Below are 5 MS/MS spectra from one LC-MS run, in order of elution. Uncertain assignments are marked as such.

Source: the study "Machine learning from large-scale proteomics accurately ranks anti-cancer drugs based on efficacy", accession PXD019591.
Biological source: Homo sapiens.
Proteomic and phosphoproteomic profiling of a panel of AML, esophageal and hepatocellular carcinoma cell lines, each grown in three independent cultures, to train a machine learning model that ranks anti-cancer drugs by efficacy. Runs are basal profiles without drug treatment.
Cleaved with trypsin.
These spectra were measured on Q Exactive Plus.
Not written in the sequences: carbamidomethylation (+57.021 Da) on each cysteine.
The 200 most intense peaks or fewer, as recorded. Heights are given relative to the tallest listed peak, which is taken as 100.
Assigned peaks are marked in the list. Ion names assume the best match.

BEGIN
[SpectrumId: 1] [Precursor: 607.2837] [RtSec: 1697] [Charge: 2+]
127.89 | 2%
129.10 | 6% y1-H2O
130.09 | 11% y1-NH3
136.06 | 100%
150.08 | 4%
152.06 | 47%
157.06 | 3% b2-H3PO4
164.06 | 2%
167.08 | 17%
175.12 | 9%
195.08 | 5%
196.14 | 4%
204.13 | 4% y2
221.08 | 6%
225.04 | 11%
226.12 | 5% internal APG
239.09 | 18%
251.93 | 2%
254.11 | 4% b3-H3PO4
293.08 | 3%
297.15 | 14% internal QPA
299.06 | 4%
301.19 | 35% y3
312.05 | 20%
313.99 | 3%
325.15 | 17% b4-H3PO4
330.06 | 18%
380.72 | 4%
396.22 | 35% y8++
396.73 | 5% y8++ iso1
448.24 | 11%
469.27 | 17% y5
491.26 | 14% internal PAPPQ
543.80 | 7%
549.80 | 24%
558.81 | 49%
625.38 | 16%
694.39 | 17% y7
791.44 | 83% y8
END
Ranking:
  SS[Phospho]PAPPQPAPGK, probability 80%
  S[Phospho]SPAPPQPAPGK, probability 15%
Species: Homo sapiens

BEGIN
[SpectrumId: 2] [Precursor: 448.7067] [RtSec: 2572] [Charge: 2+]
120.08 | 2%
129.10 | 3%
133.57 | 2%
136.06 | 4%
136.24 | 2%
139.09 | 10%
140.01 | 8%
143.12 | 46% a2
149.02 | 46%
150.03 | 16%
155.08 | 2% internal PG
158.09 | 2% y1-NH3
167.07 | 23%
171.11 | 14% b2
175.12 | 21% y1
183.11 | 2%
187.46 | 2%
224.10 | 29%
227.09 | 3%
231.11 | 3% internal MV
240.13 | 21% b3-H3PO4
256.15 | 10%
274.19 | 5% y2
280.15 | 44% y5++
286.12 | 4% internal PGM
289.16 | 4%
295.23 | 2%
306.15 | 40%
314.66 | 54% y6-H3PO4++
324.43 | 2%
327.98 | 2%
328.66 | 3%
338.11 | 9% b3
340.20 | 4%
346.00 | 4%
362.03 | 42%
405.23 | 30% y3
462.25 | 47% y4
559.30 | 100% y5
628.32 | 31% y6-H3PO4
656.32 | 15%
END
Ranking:
  GLS[Phospho]PGMVR, probability 99%
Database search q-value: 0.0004
Species: Homo sapiens

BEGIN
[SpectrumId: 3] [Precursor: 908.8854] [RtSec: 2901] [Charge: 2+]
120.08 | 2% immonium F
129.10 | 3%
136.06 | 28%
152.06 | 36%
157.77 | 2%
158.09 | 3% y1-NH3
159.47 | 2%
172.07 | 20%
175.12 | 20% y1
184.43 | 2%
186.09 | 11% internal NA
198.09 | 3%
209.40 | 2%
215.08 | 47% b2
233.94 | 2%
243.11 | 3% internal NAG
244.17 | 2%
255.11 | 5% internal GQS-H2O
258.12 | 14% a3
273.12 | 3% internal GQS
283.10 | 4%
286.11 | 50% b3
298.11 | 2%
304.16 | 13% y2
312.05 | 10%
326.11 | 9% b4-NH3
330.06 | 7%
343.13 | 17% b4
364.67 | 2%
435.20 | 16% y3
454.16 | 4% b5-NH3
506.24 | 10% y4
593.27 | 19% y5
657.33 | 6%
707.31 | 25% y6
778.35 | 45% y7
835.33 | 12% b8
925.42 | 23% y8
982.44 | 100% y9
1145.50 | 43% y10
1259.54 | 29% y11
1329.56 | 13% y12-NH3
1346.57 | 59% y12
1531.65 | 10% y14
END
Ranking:
  [Carbamyl]-GNAGQSNYGFANSAMER, probability 75%

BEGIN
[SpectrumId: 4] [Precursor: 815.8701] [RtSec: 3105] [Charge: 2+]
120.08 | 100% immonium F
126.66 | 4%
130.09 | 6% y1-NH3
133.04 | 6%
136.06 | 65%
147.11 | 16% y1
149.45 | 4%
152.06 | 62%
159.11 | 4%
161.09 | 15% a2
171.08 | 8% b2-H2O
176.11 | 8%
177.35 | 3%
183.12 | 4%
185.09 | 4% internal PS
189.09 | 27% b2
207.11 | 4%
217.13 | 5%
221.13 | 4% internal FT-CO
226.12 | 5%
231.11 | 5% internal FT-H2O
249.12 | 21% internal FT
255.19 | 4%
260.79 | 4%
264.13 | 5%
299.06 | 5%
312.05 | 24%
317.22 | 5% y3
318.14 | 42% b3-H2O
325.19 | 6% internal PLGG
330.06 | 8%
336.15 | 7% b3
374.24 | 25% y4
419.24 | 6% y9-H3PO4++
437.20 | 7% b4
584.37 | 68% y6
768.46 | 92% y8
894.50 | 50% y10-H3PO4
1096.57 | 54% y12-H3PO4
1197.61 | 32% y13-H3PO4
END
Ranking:
  TSFTSDGS[Phospho]PSPLGGIK, probability 99%
Species: Homo sapiens

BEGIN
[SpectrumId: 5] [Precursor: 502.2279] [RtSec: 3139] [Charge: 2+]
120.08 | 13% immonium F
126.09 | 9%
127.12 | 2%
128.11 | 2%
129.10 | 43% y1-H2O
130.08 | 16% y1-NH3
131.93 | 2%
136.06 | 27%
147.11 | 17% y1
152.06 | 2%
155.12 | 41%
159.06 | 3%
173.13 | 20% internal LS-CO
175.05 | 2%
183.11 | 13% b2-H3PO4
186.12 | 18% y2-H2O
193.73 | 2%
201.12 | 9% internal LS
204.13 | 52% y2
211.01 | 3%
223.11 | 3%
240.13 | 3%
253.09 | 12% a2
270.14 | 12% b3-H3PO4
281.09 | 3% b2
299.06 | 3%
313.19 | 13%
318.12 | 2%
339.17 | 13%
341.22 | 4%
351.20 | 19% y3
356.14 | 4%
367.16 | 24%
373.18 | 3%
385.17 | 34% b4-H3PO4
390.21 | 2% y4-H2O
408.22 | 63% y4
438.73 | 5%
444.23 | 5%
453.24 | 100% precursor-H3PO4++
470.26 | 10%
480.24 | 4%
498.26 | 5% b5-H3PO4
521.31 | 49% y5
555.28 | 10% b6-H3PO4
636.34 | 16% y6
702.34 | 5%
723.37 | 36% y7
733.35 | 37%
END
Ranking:
  S[Phospho]LSDIGFGK, probability 99%
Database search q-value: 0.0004
Species: Homo sapiens